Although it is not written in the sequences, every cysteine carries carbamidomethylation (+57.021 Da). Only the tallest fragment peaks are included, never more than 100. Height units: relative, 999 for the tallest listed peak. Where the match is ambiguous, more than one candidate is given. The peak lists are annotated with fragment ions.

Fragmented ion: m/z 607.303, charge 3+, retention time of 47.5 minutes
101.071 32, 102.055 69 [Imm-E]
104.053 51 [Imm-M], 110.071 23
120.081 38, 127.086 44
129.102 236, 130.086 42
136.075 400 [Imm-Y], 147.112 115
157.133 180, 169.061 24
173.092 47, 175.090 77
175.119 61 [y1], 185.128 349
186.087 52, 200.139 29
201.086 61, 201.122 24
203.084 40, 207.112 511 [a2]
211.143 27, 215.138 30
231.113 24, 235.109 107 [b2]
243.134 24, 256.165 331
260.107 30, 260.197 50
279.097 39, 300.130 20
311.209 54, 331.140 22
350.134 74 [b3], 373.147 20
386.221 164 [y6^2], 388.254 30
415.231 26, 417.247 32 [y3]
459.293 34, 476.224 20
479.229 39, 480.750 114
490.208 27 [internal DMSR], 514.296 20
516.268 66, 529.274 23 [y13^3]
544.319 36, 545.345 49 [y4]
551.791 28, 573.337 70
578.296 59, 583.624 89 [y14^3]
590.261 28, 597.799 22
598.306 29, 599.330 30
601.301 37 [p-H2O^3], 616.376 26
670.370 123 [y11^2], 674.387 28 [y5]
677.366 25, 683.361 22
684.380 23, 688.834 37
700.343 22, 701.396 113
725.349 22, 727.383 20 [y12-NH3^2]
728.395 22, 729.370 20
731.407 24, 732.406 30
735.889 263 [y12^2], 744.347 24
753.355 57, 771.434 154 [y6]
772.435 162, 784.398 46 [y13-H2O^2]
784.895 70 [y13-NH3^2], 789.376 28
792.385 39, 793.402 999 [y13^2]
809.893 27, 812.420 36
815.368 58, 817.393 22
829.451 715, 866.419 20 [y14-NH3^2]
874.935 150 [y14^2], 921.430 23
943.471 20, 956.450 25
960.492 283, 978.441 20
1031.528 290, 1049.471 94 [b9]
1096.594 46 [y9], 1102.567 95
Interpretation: AYDMSRPVEPEKLER, probability 99%
Modifications: none | Matched intensity: 42% | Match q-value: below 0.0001 | Observed mass: 1818.887 Da

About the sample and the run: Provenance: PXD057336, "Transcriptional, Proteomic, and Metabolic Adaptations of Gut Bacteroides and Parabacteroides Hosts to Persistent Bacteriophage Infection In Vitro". Digestion enzyme: trypsin. Which instrument and fragmentation? Orbitrap Exploris 480 and HCD.